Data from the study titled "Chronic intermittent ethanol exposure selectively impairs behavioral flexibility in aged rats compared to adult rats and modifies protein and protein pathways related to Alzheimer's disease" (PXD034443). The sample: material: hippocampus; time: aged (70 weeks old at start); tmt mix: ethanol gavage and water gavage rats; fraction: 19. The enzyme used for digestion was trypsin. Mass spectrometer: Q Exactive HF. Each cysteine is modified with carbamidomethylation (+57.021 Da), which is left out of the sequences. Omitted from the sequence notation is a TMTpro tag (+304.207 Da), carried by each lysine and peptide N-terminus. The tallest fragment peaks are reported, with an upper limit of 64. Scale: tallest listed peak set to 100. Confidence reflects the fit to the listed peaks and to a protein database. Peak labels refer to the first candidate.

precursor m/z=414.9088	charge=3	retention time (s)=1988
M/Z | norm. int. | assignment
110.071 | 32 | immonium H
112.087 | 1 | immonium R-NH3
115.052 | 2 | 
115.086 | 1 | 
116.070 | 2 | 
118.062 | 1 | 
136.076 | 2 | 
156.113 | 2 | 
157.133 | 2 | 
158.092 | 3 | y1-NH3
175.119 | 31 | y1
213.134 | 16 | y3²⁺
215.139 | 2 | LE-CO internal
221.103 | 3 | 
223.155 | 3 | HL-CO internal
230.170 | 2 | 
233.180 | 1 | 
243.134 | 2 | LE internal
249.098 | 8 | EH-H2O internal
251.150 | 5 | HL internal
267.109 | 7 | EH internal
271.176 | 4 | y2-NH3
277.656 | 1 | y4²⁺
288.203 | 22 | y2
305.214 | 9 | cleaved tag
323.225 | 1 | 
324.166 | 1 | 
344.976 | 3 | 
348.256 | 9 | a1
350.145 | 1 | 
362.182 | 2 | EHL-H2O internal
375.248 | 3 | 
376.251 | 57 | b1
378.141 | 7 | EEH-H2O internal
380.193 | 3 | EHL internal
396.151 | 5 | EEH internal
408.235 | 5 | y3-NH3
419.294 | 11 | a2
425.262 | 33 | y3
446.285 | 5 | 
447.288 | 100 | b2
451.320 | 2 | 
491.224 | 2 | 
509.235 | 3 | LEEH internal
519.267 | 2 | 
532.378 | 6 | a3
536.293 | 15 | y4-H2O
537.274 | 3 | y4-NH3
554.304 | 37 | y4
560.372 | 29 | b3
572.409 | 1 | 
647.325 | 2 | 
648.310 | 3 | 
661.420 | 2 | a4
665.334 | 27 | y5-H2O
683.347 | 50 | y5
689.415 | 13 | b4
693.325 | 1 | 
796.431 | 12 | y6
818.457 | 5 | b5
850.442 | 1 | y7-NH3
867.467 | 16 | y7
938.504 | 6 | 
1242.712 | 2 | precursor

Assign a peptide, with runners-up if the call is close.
{"AALEEHLR": "almost certain"}

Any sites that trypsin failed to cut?
None.

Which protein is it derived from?
Centrosomal protein 170 (Cep170, A0A0G2K315), residues 393 to 400; the same sequence is also encoded elsewhere (other genes: 1).

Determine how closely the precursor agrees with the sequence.
The mass error is -0.6 ppm, as the calculated m/z is 414.9090.